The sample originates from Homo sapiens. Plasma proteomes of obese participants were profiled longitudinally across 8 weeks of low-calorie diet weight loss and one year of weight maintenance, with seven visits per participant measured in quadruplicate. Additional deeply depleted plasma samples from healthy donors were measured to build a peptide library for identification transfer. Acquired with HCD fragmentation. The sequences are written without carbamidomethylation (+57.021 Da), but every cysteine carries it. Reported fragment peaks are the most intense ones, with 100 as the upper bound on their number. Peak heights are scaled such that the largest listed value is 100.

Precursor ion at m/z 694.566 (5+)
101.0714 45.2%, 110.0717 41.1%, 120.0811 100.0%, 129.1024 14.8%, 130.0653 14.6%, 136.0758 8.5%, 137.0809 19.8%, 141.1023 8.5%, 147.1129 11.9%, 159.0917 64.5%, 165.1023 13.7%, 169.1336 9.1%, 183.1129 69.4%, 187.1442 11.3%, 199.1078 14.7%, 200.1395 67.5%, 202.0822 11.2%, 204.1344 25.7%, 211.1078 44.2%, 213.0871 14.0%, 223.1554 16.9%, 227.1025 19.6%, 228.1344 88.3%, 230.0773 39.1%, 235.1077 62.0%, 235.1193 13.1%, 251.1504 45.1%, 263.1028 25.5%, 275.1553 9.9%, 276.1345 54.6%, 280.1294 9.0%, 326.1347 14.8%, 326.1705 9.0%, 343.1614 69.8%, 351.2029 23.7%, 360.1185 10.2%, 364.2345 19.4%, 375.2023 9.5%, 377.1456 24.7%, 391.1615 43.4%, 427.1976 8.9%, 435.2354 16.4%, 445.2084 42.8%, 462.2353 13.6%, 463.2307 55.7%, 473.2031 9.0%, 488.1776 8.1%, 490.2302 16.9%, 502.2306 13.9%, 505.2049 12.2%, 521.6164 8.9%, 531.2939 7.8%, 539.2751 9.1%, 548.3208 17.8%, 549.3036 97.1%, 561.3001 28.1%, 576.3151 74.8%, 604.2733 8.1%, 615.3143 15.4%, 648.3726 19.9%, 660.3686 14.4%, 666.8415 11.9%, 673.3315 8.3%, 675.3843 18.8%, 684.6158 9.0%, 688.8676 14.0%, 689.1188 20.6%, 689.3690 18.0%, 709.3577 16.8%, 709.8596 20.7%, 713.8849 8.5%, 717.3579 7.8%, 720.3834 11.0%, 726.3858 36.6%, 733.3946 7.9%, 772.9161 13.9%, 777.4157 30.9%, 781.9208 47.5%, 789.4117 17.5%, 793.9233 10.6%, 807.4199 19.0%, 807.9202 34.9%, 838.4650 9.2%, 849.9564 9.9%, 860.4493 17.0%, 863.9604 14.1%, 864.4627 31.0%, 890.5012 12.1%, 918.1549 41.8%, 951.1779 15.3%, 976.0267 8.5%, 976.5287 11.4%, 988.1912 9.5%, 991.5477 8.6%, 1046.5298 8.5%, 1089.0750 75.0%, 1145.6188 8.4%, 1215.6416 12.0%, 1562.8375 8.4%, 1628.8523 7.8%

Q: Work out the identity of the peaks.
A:
120.0811,imm F
549.3036,y5
228.1344,b2
1089.0750,y19²⁺
576.3151,internal-PDLHI
343.1614,b3
200.1395,a2
235.1077,internal-DF-CO
463.2307,internal-PDLH
276.1345,internal-FQ
781.9208,y14²⁺
101.0714,imm Q
251.1504,internal-LH
211.1078,b2-NH3
391.1615,internal-DFQ
918.1549,y24³⁺
110.0717,imm H
230.0773,internal-ND
726.3858,y19³⁺
777.4157,y7
204.1344,y2
263.1028,internal-DF
377.1456,internal-NDF
351.2029,y3
648.3726,y6
227.1025,internal-PE
364.2345,internal-LHI
860.4493,b22³⁺
490.2302,b4
223.1554,internal-LH-CO
435.2354,internal-PHIS
615.3143,internal-PEFQL
951.1779,y25³⁺
129.1024,y1-H2O
326.1347,b3-NH3
199.1078,internal-PT
213.0871,internal-PD
502.2306,internal-PEFQ
772.9161,y14-H2O²⁺
462.2353,a4
235.1193,internal-PH
505.2049,internal-NDFQ
890.5012,y8
1215.6416,y11
147.1129,y1
976.5287,y17²⁺ iso1
202.0822,internal-ND-CO
275.1553,y5²⁺
375.2023,internal-FQV
838.4650,y15²⁺
473.2031,b4-NH3
326.1705,internal-PDL
521.6164,y14³⁺
991.5477,y9
976.0267,y17²⁺
1562.8375,y14
1145.6188,y20²⁺
733.3946,y13²⁺
717.3579,b6
531.2939,y5-H2O

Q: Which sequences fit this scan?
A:
#1 LNDFQVPDLHIPEFQLPHISHTIEVPTFGK	0.99

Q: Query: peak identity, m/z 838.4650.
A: m/z 838.4650: y15²⁺, the last 15 residues (LPHISHTIEVPTFGK), charge 2+.

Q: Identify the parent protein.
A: Apolipoprotein B-100 (APOB, P04114), residues 2728 to 2757.

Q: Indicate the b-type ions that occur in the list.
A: b2, b3, b4, b6 and b22.

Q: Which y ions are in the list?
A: y1, y2, y3, y5, y6, y7, y8, y9, y11, y13, y14, y15, y17, y19, y20, y24 and y25.